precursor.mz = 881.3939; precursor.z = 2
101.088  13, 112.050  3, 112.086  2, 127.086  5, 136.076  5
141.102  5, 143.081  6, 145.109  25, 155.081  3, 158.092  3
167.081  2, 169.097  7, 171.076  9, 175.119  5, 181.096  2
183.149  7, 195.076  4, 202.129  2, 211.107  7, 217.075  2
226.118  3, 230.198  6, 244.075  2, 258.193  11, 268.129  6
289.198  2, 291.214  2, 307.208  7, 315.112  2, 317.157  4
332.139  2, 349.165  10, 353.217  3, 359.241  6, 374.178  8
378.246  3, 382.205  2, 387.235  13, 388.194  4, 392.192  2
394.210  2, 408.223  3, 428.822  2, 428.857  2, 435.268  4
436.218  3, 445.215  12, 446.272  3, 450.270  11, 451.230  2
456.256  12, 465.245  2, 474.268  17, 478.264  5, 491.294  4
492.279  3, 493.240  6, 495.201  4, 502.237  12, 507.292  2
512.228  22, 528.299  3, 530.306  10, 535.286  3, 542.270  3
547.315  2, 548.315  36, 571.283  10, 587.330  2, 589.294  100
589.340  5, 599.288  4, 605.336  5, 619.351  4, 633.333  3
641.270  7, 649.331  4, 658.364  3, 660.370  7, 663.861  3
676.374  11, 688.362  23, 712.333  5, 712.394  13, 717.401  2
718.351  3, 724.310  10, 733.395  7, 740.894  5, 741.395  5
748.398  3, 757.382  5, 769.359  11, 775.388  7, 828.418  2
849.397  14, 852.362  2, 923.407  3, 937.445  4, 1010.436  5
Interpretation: [iTRAQ4plex]-LESDVSAQM[Oxidation]EYC[Propionamide]R
How sure: 90%
PTMs: an iTRAQ 4-plex tag on the N-terminus, oxidation on M9 and propionamide on C12
Formula: C69[13C]3H116N19[15N]O27S2
Theoretical neutral mass: 1760.7831 Da
Matched intensity: 48%
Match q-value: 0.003
Protein match: Fibrinogen beta chain (FGB, P02675)
Labelled peaks: 175.119 (y1), 349.165 (y2), 512.228 (y3), 641.270 (y4), 258.193 (b1), 387.235 (b2), 474.268 (b3), 589.294 (b4), 688.362 (b5), 775.388 (b6), 158.092 (y1-NH3), 332.139 (y2-NH3), 495.201 (y3-NH3), 724.310 (y5-CH4SO), 852.362 (y6-CH4SO), 923.407 (y7-CH4SO), 1010.436 (y8-CH4SO), 456.256 (b3-H2O), 571.283 (b4-H2O), 757.382 (b6-H2O), 828.418 (b7-H2O), 230.198 (a1), 359.241 (a2), 446.272 (a3), 660.370 (a5), 849.397 (precursor-CH4SO^2), 112.086 (immonium R-NH3), 136.076 (immonium Y), 145.109 (cleaved tag)

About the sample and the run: The sample was sourced from Homo sapiens. Sample details: material: brain vessel tissue; groups in itraq mix: control and three intracranial aneurysm subgroups (pooled). Digestion of the proteins employed trypsin. MS/MS on LTQ Orbitrap, fragmentation by HCD.